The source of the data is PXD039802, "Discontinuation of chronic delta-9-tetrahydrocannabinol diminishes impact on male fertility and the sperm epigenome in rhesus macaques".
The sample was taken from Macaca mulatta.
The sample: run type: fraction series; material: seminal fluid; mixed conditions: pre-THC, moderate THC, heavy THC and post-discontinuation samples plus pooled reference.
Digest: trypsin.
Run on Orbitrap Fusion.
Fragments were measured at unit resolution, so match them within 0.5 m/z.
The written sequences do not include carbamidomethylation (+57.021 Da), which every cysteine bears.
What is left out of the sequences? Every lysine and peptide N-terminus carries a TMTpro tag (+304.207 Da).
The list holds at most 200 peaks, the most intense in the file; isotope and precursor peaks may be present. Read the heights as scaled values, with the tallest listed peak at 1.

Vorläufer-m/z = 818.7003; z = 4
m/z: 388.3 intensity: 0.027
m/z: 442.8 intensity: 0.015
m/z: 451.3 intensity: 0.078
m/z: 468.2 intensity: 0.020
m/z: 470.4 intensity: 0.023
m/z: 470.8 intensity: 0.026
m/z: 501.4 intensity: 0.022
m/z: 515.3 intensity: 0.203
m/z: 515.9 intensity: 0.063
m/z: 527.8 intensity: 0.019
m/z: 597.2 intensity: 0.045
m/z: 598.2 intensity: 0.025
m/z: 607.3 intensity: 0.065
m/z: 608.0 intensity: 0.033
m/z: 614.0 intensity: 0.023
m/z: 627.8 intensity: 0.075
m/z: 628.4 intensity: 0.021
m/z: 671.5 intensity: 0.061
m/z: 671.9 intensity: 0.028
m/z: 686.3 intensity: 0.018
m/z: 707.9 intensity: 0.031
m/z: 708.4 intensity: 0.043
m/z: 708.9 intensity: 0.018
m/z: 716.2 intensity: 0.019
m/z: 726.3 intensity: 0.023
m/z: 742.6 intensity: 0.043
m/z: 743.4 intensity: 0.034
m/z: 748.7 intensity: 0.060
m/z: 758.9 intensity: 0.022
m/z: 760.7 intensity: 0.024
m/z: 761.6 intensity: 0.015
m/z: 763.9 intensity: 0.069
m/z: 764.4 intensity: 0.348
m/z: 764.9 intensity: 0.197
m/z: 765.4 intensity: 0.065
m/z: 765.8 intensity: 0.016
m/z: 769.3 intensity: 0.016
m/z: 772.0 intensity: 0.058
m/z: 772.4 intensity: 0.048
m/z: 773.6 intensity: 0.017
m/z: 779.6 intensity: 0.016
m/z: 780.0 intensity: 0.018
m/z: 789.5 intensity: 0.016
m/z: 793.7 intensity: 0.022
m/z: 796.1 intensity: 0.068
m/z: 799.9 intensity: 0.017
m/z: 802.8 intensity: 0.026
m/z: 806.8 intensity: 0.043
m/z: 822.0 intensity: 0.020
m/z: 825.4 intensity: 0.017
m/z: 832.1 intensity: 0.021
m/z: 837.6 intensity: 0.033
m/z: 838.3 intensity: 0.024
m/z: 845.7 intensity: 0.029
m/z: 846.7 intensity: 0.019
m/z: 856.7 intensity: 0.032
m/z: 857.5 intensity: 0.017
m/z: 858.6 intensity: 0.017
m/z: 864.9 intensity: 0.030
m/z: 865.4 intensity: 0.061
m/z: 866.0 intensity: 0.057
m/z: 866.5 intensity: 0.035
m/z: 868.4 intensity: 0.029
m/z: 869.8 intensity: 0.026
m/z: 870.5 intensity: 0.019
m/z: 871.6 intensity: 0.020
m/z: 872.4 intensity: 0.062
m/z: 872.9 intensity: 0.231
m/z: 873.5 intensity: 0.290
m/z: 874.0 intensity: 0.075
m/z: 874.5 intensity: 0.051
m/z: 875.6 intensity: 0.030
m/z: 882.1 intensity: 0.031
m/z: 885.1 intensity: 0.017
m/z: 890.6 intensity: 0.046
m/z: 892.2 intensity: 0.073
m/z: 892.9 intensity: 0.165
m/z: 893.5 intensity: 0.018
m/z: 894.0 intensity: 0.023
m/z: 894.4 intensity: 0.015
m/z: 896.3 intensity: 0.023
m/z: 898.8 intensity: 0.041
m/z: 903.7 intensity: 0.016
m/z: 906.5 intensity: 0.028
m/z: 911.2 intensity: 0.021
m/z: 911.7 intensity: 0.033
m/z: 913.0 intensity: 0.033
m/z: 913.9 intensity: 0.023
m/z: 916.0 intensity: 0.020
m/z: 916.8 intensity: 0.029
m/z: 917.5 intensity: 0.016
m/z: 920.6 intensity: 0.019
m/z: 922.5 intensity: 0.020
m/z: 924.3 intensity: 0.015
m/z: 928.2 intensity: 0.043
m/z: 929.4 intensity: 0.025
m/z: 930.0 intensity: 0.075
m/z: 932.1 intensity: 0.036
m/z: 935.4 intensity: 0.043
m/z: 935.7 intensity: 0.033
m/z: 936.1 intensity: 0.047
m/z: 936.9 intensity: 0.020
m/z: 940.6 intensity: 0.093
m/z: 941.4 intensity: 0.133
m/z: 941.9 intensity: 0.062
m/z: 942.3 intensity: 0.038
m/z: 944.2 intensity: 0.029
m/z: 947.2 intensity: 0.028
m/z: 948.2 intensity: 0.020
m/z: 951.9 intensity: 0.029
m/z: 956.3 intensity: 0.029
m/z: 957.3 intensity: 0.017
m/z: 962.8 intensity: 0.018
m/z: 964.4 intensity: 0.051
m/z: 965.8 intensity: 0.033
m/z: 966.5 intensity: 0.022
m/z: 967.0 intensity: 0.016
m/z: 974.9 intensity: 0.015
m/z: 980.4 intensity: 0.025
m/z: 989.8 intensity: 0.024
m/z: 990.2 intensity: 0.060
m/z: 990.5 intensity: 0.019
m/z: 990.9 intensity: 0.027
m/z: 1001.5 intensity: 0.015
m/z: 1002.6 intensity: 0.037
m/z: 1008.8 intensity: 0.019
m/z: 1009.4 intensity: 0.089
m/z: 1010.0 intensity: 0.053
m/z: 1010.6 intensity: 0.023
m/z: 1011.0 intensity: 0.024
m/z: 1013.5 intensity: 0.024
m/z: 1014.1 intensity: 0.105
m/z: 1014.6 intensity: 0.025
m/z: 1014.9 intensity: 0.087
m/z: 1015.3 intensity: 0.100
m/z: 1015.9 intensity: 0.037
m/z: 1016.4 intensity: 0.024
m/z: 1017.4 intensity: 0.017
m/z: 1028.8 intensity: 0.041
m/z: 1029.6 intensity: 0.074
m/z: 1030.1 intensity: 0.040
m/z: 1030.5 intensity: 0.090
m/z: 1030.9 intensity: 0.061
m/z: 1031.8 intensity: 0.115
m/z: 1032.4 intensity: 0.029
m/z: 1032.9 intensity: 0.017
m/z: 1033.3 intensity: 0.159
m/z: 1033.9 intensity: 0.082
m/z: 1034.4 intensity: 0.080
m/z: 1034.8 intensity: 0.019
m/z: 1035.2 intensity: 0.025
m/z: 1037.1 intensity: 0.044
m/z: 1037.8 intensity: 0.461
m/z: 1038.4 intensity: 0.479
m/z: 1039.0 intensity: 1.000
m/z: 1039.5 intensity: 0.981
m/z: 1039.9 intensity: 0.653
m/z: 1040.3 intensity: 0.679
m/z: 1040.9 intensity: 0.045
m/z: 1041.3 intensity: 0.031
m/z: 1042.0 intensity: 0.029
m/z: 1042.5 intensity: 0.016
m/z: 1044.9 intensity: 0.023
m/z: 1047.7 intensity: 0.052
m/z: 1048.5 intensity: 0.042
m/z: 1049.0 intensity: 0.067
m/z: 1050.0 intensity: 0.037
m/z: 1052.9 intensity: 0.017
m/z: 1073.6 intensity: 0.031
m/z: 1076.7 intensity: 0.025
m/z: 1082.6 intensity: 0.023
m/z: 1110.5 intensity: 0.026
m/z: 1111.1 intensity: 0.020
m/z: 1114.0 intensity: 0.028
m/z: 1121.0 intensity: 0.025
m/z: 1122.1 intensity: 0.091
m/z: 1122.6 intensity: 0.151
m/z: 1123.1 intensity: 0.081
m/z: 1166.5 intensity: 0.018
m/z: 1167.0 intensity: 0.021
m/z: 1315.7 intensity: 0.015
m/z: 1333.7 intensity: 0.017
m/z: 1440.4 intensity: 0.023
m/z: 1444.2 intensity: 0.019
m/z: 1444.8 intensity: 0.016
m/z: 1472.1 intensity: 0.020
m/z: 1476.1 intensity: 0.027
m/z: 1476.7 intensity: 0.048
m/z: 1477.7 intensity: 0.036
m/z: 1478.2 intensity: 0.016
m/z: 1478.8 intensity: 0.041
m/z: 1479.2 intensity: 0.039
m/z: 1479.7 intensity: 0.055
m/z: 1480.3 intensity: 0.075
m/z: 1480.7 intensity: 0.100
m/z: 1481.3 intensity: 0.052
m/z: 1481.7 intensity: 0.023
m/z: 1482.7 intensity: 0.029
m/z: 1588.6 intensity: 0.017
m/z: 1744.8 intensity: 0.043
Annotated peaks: 451.3 y1, 940.6 y3, 764.4 y7++, 1009.4 y11++, 1122.6 y13++, 892.9 y14+++, 468.2 b1, 597.2 b2, 1029.6 b3, 515.3 b3++, 1744.8 b9, 872.9 b9++, 1030.5 b11++, 941.4 b15+++
Candidate sequences:
* YEKPQCQSDWQCLGKK	99%
Mods: only the fixed ones
Formula: C120[13C]28H235N29[15N]8O40S2
Order not fixed by the main ion series: P4-Q5, C6-D9, W10-Q11, C12-L13, G14-K15